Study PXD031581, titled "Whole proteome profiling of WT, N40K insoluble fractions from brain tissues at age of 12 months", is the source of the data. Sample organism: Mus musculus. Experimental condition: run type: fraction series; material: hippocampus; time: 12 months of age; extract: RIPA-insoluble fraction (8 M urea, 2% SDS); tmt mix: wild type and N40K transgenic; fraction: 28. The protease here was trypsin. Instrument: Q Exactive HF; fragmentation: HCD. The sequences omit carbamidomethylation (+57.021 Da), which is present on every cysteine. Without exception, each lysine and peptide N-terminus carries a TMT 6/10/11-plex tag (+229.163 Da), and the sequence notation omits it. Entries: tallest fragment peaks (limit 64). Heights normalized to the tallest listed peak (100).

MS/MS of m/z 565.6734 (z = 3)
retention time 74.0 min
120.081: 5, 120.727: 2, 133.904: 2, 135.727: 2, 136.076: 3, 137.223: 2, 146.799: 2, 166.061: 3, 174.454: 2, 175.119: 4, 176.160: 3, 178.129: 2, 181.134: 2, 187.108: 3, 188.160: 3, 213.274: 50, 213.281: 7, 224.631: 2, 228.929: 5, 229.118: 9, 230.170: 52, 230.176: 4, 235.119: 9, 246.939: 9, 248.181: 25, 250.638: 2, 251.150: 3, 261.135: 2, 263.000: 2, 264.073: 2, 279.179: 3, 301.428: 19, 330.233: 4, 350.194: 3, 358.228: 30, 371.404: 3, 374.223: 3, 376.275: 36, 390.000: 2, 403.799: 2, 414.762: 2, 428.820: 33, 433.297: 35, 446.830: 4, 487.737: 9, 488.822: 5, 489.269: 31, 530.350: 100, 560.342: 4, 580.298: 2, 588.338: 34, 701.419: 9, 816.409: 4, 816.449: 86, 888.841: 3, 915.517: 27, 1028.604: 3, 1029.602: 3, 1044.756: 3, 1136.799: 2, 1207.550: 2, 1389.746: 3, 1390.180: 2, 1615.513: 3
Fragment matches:
376.28	y1 +K
433.30	y2 +G
530.35	y3 +P
358.23	b1 +Q
489.27	b2 +M
588.34	b3 +V
701.42	b4 +I
816.45	b5 +D
915.52	b6 +V
1028.60	b7 +L
330.23	a1
560.34	a3
229.12	int(ID)
235.12	int(HP)
251.15	int(LH)
230.17	tag ion
1029.60	b7 M+1
Assignment: QMVIDVLHPGK (confidence 99%)
Mass error: +1.7 ppm; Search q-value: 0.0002; From protein: Small ribosomal subunit protein eS24 (Rps24, P62849); Residues: 22-32